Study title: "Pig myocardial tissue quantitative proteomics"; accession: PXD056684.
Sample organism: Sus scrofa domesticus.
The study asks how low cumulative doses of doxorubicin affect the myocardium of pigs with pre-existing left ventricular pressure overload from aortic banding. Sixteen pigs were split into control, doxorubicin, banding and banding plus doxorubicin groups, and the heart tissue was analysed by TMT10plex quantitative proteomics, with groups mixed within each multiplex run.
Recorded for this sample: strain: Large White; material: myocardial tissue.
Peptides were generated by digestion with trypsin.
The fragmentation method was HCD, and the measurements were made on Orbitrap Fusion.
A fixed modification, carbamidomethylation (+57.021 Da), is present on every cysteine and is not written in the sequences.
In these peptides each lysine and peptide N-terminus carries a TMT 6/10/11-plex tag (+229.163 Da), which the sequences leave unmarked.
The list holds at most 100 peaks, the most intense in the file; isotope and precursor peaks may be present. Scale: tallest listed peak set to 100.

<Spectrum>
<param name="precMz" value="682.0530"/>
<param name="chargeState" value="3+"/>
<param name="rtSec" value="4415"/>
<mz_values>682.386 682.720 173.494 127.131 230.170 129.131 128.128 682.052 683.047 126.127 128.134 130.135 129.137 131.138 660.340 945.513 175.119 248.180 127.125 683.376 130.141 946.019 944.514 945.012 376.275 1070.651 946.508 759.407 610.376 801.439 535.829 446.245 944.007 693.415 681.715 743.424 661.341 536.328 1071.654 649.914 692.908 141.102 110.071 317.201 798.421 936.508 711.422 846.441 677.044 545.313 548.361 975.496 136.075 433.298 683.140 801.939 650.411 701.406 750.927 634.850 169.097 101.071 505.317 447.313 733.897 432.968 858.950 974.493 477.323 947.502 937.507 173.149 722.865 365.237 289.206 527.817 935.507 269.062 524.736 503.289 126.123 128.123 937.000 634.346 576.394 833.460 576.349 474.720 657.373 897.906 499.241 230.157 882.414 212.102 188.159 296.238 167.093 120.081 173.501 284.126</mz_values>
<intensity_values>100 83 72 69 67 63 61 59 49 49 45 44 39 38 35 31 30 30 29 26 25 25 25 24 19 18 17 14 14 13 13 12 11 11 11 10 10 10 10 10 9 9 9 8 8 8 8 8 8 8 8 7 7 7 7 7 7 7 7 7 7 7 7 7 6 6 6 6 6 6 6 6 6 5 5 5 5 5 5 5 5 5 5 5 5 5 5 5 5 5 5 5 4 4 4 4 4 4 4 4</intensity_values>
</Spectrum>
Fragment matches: y_1 +R 175.12; y_7 1070.65; y_7++ 535.83; y_10++ +VSQ 692.91; b_1 +S 317.20; b_3 +LD 545.31; b_4 +D 660.34; b_5 +V 759.41; b_6 +S 846.44; b_7 +Q 974.49; a_1 289.21; a_7 946.51; prec+++ 682.05; Imm-Q 101.07; intact tag 230.17; reporter ion 126.12; reporter ion 126.13; reporter ion 127.13; reporter ion 127.13; reporter ion 128.12; reporter ion 128.13; reporter ion 128.13; reporter ion 129.13; reporter ion 129.14; reporter ion 130.14; reporter ion 130.14; reporter ion 131.14; y_7++ iso1 536.33; b_4 iso1 661.34; prec+++ iso1 682.39; prec+++ iso2 682.72; y_10++ iso1 693.42; b_7 iso1 975.50; y_7 iso1 1071.65
First choice: SLDDVSQPAQELKR 0.99
Calculated mass: 2043.1366 Da
Error: +0.3 ppm
Bond coverage: 7 of 13
Neutral mass: 2043.137 Da